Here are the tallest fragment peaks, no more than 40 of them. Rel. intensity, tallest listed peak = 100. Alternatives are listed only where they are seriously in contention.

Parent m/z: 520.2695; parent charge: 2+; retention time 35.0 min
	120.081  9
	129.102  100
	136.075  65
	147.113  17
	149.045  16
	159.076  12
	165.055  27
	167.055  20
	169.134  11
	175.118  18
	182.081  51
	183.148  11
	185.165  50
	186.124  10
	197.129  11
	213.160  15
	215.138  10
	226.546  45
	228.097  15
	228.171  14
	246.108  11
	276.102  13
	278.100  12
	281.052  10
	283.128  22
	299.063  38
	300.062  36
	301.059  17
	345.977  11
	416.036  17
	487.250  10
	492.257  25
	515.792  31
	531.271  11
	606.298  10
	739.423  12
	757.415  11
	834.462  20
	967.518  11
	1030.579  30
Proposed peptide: VKITEADTY
Chance of being right: 60%
Marked peaks:
immonium Y: 136.075
y1+: 182.081
b2+: 228.171
y2+: 283.128
b7+: 757.415

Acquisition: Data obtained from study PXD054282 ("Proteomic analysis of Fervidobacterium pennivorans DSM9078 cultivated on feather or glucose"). The material is from Fervidobacterium pennivorans DSM 9078. Protease: trypsin. Source instrument: Orbitrap Exploris 480.